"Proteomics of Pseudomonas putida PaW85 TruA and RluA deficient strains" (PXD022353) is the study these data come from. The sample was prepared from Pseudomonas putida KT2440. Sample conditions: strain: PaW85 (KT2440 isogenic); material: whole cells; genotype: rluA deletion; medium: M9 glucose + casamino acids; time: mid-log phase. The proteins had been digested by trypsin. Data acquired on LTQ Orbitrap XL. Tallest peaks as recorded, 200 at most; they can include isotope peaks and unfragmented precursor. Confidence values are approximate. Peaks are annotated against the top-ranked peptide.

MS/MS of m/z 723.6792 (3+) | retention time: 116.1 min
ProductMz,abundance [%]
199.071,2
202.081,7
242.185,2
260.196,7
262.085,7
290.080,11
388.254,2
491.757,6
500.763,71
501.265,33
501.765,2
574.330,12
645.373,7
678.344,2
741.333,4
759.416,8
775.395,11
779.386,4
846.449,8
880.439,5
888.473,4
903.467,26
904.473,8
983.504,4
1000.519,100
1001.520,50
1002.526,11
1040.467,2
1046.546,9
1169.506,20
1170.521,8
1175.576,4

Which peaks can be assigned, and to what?
internal SN (202.081), b2 (242.185), y2 (260.196), internal TC[+57.0215] (262.085), internal C[+57.0215]E (290.080), y3 (388.254), y9-18^2 (491.757), y9^2 (500.763), y9^2 13C (501.265), y9^2 13C2 (501.765), y4 (574.330), y5 (645.373), b6 (678.344), y6 (759.416), b7 (779.386), y7 (846.449), b8 (880.439), y8 (903.467), y8 13C (904.473), y9-17 (983.504), y9 (1000.519), y9 13C (1001.520), y9 13C2 (1002.526), b9 (1040.467), b10 (1169.506)

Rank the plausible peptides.
LKDGTYTTC[+57.0215]EPGSNAWQLK, 99%

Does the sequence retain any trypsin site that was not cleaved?
1 missed: after K2.

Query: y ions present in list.
y2, y3, y4, y5, y6, y7, y8 and y9.

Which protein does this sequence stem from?
LPS-assembly protein LptD (lptD, A5VXJ8), residues 254 to 272.